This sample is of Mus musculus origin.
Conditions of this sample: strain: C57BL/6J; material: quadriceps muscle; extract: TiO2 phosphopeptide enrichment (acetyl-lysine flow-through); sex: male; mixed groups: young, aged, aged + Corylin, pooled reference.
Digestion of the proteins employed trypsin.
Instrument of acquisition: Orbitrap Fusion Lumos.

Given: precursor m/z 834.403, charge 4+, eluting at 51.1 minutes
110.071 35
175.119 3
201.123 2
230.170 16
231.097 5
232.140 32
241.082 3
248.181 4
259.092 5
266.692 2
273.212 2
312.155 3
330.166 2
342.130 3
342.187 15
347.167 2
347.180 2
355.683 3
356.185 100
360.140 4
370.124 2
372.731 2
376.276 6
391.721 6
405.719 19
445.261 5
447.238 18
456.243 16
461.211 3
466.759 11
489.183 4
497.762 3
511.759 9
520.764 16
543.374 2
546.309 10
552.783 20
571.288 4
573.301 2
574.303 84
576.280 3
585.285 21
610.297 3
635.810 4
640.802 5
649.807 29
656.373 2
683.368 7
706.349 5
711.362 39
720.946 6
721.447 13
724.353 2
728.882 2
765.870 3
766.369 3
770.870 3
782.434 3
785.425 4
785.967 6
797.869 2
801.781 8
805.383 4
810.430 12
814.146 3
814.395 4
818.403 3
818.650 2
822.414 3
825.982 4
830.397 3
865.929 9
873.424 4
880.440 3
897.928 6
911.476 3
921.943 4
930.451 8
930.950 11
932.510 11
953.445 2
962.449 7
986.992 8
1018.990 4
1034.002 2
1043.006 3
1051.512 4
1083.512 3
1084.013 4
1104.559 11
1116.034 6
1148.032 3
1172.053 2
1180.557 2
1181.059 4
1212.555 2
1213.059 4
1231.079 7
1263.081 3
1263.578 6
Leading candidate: [+229.1629]-ASGEHVTEEEIESLM[+15.9949]K[+100.0160]DGDK[+229.1629]NNDGR (probable)
Modifications: a TMT 6/10/11-plex tag on the N-terminus, oxidation on M15, succinylation on K16 and a TMT 6/10/11-plex tag on K20; Theoretical neutral mass: 3333.5673 Da; Backbone bonds with an ion: 19 of 24; From protein: Troponin C, skeletal muscle (Tnnc2, P20801); Location: 122-146; Protein's organism: Mus musculus; Precursor neutral mass: 3333.583 Da; Stretches of unproven order: A1-G3, S13-L14, G18-D19, K20-N21
Fragment assignments: Imm-H 110.071; y1 175.119; int VT 201.123; tag ion 230.170; int TE 231.097; y2 232.140; int EE-H2O 241.082; int EE 259.092; a1 273.212; int VTE-H2O 312.155; int VTE 330.166; int TEE-H2O 342.130; y3 347.167; b5-H2O++ 347.180; b5++ 356.185; int TEE 360.140; b6++ 405.719; b3 445.261; b7-H2O++ 447.238; b7++ 456.243; y4 461.211; y6++ 466.759; int TEEE 489.183; b8-H2O++ 511.759; b8++ 520.764; a4 546.309; y8++ 552.783; b4 574.303; b9-H2O++ 576.280; b9++ 585.285; y9++ 610.297; b10-H2O++ 640.802; b10++ 649.807; a5 683.368; b11++ 706.349; b5 711.362; y10++ 724.353; y11-CH4SO++ 765.870; y11-CH4SO++ 13C 766.369; b12++ 770.870; a6 782.434; y11++ 797.869; b13-H2O++ 805.383; b6 810.430; precursor-CH4SO++++ 818.403; precursor-CH4SO++++ 13C 818.650; y13-CH4SO++ 865.929; y13++ 897.928; b7 911.476; y14-CH4SO++ 930.451; y14-CH4SO++ 13C 930.950; y6 932.510; y14-H2O++ 953.445; y14++ 962.449; y15-CH4SO++ 986.992; y15++ 1018.990; y16-CH4SO++ 1051.512; y16++ 1083.512; y16++ 13C 1084.013; y8 1104.559; y17-CH4SO++ 1116.034; y17++ 1148.032; y18-CH4SO++ 1180.557; y18-CH4SO++ 13C 1181.059; y18++ 1212.555; y18++ 13C 1213.059; y19-CH4SO++ 1231.079; y19++ 1263.081; y19++ 13C 1263.578